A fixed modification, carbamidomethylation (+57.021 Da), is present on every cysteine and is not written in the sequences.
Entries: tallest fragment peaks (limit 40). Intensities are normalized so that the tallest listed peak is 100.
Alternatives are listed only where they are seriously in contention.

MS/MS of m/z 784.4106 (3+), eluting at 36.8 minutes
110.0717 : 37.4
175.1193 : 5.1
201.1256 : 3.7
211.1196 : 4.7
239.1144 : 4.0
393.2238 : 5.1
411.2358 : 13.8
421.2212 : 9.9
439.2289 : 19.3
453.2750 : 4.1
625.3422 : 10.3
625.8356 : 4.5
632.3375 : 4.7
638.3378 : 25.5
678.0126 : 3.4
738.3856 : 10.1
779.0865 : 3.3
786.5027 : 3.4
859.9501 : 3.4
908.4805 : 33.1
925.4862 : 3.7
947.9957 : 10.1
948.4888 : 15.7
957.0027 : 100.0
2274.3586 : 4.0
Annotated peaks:
- 175.1193: y1 +R
- 925.4862: y9
- 625.3422: y12(2+) +APR
- 738.3856: y14(2+) +PE
- 859.9501: y17(2+) +ATA
- 908.4805: y18(2+) +P
- 957.0027: y19(2+) +P
- 201.1256: b2 +SL
- 439.2289: b4 +TH
- 947.9957: y19-18(2+)
- 948.4888: y19-17(2+)
- 421.2212: b4-18
- 411.2358: a4
- 211.1196: internal TH-28
- 239.1144: internal TH
- 110.0717: H immonium
First choice: SLTHPPATAPEAPRPQGGLPSNR (0.90)
Chemical formula: C101H163N33O32
Precursor mass error: -1.8 ppm
Species: Mus musculus

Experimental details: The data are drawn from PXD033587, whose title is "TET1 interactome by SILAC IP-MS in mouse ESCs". Sample origin: Mus musculus. Sample conditions: material: embryonic stem cells; silac mix: Tet1 FLAG IP (light) vs empty vector IP (heavy). Cleaved with trypsin. The instrument was LTQ Orbitrap Velos, and the fragmentation method was HCD.